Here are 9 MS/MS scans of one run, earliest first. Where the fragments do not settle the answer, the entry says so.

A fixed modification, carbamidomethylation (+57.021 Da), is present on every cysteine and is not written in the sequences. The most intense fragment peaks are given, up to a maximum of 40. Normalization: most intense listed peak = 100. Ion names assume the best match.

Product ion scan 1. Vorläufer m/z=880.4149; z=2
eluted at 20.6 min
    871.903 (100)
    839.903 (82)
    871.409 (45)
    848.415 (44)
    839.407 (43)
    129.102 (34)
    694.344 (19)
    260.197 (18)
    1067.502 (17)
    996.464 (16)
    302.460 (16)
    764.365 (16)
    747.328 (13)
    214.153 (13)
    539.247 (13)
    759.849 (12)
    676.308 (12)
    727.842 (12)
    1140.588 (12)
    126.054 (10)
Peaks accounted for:
m/z 129.102: y1-H2O
m/z 214.153: a2
m/z 260.197: y2
m/z 539.247: b5-NH3
m/z 676.308: b6-NH3
m/z 727.842: y14-CH4SO²⁺
m/z 759.849: y14²⁺
m/z 764.365: b7
m/z 848.415: p-CH4SO²⁺
m/z 871.409: p-H2O²⁺
m/z 871.903: p-NH3²⁺
m/z 996.464: y9
m/z 1067.502: y10
Suggested sequence: QLANEHATDSTNAM[Oxidation]IK, probability 90%
Modified residues: oxidation on M14
Theoretical neutral mass: 1758.8207 Da
Intensity explained: 64%
Neutral mass: 1758.815 Da

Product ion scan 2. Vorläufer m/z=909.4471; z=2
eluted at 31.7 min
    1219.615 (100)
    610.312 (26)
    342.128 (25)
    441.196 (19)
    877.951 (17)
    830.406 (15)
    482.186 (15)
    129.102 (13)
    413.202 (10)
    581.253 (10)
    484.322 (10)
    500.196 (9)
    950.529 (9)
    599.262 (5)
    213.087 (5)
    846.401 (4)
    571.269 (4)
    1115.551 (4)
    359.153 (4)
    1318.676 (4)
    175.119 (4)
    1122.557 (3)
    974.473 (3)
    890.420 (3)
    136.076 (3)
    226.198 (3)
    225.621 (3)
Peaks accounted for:
m/z 175.119: y1
m/z 213.087: int PD
m/z 342.128: int PDE
m/z 441.196: int PDEV
m/z 482.186: b5-H2O
m/z 484.322: y4
m/z 500.196: b5
m/z 571.269: a6
m/z 581.253: b6-H2O
m/z 599.262: b6
m/z 610.312: y12²⁺
m/z 830.406: y16²⁺
m/z 950.529: y9
m/z 1122.557: y11
m/z 1219.615: y12
m/z 1318.676: y13
Suggested sequence: SAPDEVPGDQSGGHPVIR, probability 90%
Modified residues: none
Theoretical neutral mass: 1816.8704 Da
Intensity explained: 80%
Neutral mass: 1816.880 Da

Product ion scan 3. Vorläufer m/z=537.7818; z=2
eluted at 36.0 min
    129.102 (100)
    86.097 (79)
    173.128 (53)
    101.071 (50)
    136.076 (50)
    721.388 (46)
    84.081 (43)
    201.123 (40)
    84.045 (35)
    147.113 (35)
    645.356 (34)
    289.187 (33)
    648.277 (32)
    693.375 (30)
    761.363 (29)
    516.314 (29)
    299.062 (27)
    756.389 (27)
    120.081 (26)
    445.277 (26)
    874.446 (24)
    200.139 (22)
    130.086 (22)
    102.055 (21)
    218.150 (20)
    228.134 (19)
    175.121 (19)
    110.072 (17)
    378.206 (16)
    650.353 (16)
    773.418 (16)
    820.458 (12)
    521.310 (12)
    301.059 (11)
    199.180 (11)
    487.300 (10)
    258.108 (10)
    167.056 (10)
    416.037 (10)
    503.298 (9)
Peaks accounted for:
m/z 84.045: imm. E-H2O
m/z 86.097: imm. L/I
m/z 102.055: imm. E
m/z 173.128: a2
m/z 175.121: y1
m/z 201.123: b2
m/z 648.277: y5
m/z 761.363: y6
m/z 874.446: y7
Suggested sequence: TVILSECPR, probability 80%
Neutral mass: 1073.549 Da

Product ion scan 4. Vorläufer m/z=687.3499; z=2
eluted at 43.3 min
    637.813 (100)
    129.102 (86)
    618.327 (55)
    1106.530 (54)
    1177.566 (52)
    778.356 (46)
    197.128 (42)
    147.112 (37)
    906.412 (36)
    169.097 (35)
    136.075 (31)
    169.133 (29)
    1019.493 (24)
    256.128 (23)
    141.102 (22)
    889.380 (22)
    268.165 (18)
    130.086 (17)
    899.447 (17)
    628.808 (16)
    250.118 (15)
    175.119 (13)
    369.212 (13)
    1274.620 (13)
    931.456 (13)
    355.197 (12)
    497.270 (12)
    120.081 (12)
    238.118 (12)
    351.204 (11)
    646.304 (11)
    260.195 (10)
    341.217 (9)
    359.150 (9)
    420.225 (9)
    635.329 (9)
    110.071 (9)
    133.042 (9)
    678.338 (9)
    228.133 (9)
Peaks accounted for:
m/z 129.102: y1-H2O
m/z 130.086: y1-NH3
m/z 133.042: imm. C(cam)
m/z 141.102: int PA-CO
m/z 147.112: y1
m/z 169.097: int PA
m/z 169.133: a2
m/z 197.128: b2
m/z 238.118: int PAS-H2O
m/z 256.128: int PAS
m/z 260.195: y2
m/z 268.165: b3
m/z 355.197: b4
m/z 369.212: int PASL
m/z 420.225: y3
m/z 497.270: int PASLQ
m/z 618.327: y5
m/z 628.808: y11-H2O²⁺
m/z 637.813: y11²⁺
m/z 678.338: p-H2O²⁺
m/z 778.356: y6
m/z 889.380: y7-NH3
m/z 906.412: y7
m/z 1019.493: y8
m/z 1106.530: y9
m/z 1177.566: y10
m/z 1274.620: y11
Suggested sequence: VPASLQCPTCLK, probability 99%
Modified residues: only the fixed ones
Theoretical neutral mass: 1372.6843 Da
Intensity explained: 83%
Neutral mass: 1372.685 Da

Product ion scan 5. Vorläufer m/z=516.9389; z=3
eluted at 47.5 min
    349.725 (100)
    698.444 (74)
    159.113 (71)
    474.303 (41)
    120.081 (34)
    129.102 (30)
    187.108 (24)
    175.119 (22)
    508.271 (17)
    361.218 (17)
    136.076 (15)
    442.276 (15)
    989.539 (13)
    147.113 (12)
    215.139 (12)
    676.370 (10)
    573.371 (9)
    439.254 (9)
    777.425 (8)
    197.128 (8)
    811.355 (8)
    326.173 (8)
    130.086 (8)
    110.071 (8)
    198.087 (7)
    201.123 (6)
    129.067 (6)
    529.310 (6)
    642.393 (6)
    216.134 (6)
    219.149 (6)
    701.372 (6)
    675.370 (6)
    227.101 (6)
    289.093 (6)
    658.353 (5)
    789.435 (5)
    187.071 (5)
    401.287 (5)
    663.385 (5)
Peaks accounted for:
m/z 120.081: imm. F
m/z 175.119: y1
m/z 361.218: y3
m/z 474.303: y4
m/z 573.371: y5
m/z 658.353: y12-NH3²⁺
m/z 701.372: y13-H2O²⁺
m/z 811.355: b8-H2O
m/z 989.539: y9
Suggested sequence: ESQSKPGDFVLSVR, probability 90%
Modified residues: none
Theoretical neutral mass: 1547.7944 Da
Intensity explained: 23%
Neutral mass: 1547.795 Da

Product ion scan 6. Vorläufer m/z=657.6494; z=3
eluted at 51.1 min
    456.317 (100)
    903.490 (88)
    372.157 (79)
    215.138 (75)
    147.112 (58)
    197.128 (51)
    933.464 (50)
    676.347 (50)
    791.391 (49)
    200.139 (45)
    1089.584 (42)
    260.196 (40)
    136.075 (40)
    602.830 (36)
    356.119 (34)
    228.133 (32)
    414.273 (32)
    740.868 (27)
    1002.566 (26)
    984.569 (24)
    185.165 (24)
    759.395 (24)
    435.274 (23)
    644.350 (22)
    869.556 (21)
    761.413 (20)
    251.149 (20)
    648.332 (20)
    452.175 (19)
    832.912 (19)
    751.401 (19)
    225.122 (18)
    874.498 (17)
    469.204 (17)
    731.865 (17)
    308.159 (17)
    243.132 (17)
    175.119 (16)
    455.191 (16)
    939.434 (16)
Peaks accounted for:
m/z 136.075: imm. Y
m/z 147.112: y1
m/z 197.128: int PV
m/z 215.138: a2
m/z 225.122: b2-H2O
m/z 243.132: b2
m/z 260.196: y2
m/z 372.157: b3-H2O
m/z 435.274: y8²⁺
m/z 456.317: y4
m/z 602.830: y11²⁺
m/z 644.350: y12-CH4SO²⁺
m/z 676.347: y12²⁺
m/z 731.865: y13-H2O²⁺
m/z 740.868: y13²⁺
m/z 759.395: y14-CH4SO²⁺
m/z 791.391: y14²⁺
m/z 984.569: y9
Suggested sequence: ELM[Oxidation]TEM[Oxidation]GYDGDKIPVIK, probability 90%
Modified residues: oxidation on M3 and oxidation on M6
Theoretical neutral mass: 1969.9377 Da
Intensity explained: 55%
Neutral mass: 1969.926 Da

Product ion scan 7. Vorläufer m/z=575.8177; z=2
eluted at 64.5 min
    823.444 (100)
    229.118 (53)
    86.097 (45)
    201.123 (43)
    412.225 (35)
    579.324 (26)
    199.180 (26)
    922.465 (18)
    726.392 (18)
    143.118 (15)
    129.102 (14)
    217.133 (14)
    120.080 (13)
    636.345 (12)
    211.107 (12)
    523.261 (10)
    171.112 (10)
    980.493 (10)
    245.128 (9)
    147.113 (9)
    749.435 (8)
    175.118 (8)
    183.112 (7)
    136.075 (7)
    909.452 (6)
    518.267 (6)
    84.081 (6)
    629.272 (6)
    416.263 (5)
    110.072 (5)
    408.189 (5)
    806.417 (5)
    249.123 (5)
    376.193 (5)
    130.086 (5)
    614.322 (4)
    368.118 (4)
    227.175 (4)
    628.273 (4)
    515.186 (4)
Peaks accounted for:
m/z 86.097: imm. L/I
m/z 120.080: imm. F
m/z 136.075: imm. Y
m/z 175.118: y1
m/z 201.123: a2
m/z 211.107: b2-H2O
m/z 217.133: int PF-CO
m/z 229.118: b2
m/z 245.128: int PF
m/z 408.189: int PFY
m/z 412.225: y6²⁺
m/z 416.263: y3
m/z 579.324: y4
m/z 726.392: y5
m/z 806.417: y6-NH3
m/z 823.444: y6
Suggested sequence: EVVPFYIQR, probability 99%
Modified residues: none
Theoretical neutral mass: 1149.6182 Da
Intensity explained: 66%
Neutral mass: 1149.621 Da

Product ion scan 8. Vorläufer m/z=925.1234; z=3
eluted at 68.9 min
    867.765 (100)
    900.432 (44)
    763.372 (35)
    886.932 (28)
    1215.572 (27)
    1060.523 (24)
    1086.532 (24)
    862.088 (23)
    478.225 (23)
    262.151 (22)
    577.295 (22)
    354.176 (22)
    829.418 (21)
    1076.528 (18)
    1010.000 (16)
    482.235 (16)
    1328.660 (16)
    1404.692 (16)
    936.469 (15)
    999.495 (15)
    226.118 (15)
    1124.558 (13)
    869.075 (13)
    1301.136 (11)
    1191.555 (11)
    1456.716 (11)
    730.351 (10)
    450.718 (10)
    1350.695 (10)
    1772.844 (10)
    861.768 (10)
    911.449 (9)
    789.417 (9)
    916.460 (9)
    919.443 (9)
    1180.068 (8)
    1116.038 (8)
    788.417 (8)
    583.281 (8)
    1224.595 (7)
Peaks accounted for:
m/z 226.118: int PGA
m/z 262.151: y2
m/z 354.176: int PGAQ
m/z 450.718: y7²⁺
m/z 478.225: y4
m/z 482.235: int PGAQQ
m/z 577.295: y5
m/z 583.281: int PGAQQT
m/z 763.372: y6
m/z 867.765: y23³⁺
m/z 886.932: y15²⁺
m/z 900.432: y7
m/z 919.443: p-NH3³⁺
m/z 936.469: y16²⁺
m/z 999.495: y8
m/z 1010.000: y17²⁺
m/z 1060.523: y18²⁺
m/z 1086.532: y9
m/z 1116.038: y19-NH3²⁺
m/z 1124.558: y19²⁺
m/z 1180.068: y20-NH3²⁺
m/z 1215.572: y10
m/z 1301.136: y23²⁺
m/z 1328.660: y11
m/z 1456.716: y12
m/z 1772.844: y15
Suggested sequence: ATPGAQQTFVSTQQLESVHWVSESR, probability 99%
Modified residues: none
Theoretical neutral mass: 2772.3467 Da
Intensity explained: 76%
Neutral mass: 2772.348 Da

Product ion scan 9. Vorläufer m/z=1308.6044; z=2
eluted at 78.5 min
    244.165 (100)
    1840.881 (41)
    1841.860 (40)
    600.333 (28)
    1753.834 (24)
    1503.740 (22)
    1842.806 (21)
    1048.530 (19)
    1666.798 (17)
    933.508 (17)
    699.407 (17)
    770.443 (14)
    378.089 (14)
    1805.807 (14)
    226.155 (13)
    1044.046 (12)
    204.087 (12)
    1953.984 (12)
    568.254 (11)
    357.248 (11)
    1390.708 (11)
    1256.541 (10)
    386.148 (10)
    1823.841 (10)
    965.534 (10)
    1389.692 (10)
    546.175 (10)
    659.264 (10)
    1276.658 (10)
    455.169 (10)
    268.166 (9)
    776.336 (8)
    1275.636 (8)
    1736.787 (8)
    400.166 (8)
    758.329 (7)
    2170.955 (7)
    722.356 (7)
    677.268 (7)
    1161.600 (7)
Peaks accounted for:
m/z 226.155: y2-H2O
m/z 244.165: y2
m/z 268.166: b3-H2O
m/z 357.248: y3
m/z 378.089: int CGC
m/z 600.333: y5
m/z 699.407: y6
m/z 758.329: b7-H2O
m/z 770.443: y7
m/z 776.336: b7
m/z 933.508: y8
m/z 1048.530: y9
m/z 1161.600: y10
m/z 1275.636: y11
m/z 1389.692: y12
m/z 1503.740: y13
m/z 1666.798: y14
m/z 1736.787: y15-NH3
m/z 1753.834: y15
m/z 1823.841: y16-NH3
m/z 1840.881: y16
m/z 1953.984: y17
Suggested sequence: VSVCGCISSYNNNLDYAVNEIPK, probability 99%
Modified residues: only the fixed ones
Theoretical neutral mass: 2615.1996 Da
Intensity explained: 65%
Neutral mass: 2615.194 Da

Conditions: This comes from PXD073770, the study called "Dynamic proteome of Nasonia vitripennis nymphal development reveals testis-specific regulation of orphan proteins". The sample comes from Nasonia vitripennis. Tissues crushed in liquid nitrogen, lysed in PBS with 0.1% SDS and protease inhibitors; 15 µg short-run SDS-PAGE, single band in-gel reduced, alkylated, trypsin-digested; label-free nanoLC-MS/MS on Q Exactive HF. The protease used was trypsin. Data acquired on Q Exactive HF.